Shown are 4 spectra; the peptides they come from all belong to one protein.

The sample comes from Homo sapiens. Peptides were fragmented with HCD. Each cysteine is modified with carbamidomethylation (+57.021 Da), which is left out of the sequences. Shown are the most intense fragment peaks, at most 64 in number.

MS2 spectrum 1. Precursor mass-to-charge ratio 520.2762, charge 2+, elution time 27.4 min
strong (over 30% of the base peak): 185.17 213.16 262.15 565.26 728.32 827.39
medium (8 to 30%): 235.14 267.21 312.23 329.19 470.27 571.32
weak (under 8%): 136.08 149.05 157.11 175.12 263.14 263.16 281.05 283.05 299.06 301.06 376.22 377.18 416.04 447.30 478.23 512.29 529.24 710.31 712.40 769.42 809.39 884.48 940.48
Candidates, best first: {"VLVYSTDSR": "firm"}
Fragment annotation:
136.08 immonium Y
157.11 y1-H2O
175.12 y1
185.17 a2
213.16 b2
235.14 int VY-CO
262.15 y2
263.14 int VY
312.23 b3
376.22 int LVY
377.18 y3
478.23 y4
565.26 y5
710.31 y6-H2O
728.32 y6
809.39 y7-H2O
827.39 y7
940.48 y8

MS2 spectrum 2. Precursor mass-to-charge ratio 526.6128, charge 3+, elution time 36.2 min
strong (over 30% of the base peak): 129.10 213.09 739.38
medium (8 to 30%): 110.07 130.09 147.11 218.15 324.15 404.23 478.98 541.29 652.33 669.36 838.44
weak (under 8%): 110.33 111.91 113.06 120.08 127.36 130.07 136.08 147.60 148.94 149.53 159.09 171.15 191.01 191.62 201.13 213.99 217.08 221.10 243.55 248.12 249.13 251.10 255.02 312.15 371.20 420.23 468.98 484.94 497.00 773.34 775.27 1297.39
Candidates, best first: {"RRVDPDVAQHWAK": "good"}
Fragment annotation:
110.07 immonium H
129.10 y1-H2O
130.09 y1-NH3
147.11 y1
159.09 immonium W
201.13 y2-NH3
213.09 int DP
218.15 y2
312.15 int VDP
324.15 int HW
371.20 int RVD
404.23 y3
420.23 y7^2
541.29 y4
669.36 y5
739.38 b6
838.44 b7

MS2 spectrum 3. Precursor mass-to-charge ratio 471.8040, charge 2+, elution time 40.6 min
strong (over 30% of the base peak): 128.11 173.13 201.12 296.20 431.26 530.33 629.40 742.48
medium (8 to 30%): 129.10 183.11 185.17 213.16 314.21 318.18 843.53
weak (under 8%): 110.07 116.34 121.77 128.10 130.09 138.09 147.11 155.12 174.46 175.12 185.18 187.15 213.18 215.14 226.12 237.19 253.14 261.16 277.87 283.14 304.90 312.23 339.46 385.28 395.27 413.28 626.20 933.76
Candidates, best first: {"VTIVVLGNK": "firm"}
Fragment annotation:
129.10 y1-H2O
130.09 y1-NH3
147.11 y1
173.13 a2
183.11 b2-H2O
185.17 int IV-CO
187.15 int TI-CO
201.12 b2
213.16 int IV
215.14 int TI
261.16 y2
296.20 b3-H2O
312.23 int IVV
314.21 b3
318.18 y3
395.27 b4-H2O
413.28 b4
431.26 y4
530.33 y5
629.40 y6
742.48 y7
843.53 y8

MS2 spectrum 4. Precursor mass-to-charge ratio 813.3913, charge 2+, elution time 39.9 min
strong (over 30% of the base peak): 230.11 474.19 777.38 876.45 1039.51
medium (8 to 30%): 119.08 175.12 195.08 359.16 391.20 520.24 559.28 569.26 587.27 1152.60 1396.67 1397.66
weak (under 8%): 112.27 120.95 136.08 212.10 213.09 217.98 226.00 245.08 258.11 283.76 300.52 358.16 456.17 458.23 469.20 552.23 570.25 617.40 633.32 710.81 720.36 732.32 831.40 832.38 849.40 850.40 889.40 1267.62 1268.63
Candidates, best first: {"TQEDIYVGSIETDR": "firm"}
Fragment annotation:
136.08 immonium Y
175.12 y1
212.10 b2-H2O
213.09 b2-NH3
230.11 b2
245.08 int ED
258.11 int QE
358.16 int EDI
359.16 b3
391.20 y3
456.17 b4-H2O
474.19 b4
520.24 y4
559.28 a5
569.26 b5-H2O
570.25 b5-NH3
587.27 b5
633.32 y5
720.36 y6
732.32 b6-H2O
777.38 y7
831.40 b7-H2O
832.38 b7-NH3
849.40 b7
876.45 y8
889.40 b8-NH3
1039.51 y9
1152.60 y10
1267.62 y11
1396.67 y12

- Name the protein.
  NF-kappa-B inhibitor-interacting Ras-like protein 2 (NKIRAS2, Q9NYR9).

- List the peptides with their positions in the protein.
  TQEDIYVGSIETDR (38-51), VLVYSTDSR (83-91), VTIVVLGNK (113-121), RRVDPDVAQHWAK (128-140).

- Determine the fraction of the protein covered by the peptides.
  45 of 191 residues covered (24%).